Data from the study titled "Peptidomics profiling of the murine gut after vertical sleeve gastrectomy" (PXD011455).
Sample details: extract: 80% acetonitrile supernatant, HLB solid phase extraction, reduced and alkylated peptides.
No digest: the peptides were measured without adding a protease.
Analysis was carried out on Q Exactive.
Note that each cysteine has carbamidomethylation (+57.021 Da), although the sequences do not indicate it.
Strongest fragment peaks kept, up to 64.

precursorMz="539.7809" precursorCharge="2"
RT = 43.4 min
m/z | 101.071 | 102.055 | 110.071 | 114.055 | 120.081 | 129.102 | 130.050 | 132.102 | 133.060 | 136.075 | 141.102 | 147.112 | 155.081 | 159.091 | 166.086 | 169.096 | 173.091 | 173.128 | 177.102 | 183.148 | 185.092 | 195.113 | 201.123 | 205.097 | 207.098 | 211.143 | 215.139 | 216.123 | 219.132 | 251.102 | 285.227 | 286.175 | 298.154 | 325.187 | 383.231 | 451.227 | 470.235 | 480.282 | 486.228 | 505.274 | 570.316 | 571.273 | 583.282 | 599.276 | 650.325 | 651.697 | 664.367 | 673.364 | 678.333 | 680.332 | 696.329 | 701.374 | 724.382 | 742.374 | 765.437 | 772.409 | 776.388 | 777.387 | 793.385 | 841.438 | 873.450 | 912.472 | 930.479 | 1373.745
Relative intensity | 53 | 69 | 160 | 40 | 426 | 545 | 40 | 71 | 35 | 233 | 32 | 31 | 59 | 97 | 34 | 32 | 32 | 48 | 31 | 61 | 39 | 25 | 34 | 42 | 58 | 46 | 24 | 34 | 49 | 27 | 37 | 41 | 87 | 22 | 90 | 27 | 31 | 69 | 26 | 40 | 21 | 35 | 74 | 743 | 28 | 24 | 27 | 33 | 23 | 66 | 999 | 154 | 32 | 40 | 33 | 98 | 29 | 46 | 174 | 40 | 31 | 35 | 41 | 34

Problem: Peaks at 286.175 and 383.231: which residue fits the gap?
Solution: A difference of 97.056 is observed; it matches proline (P), residue mass 97.053.

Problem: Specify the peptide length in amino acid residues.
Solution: A total of 10 residues.

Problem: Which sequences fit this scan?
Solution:
#1 [+42.0106]-AAEREPPPLG, very strong

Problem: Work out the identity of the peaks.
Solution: 696.329 (b6); 599.276 (b5); 793.385 (b7); 383.231 (y4); 102.055 (immonium E); 480.282 (y5); 286.175 (y3); 114.055 (b1); 185.092 (b2); 765.437 (y7); 470.235 (b4); 486.228 (int AERE); 678.333 (b6-H2O)

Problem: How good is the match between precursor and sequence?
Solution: The calculated m/z equals 539.7800; accordingly, the error equals +1.6 ppm.

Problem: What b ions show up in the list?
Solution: b1, b2, b4, b5, b6 and b7.

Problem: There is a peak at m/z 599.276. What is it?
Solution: Ion b5 is the peak at m/z 599.276: the first 5 residues (AAERE), charge 1+.

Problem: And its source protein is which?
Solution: Sorting nexin-2 (Snx2, Q9CWK8), residues 2 to 11.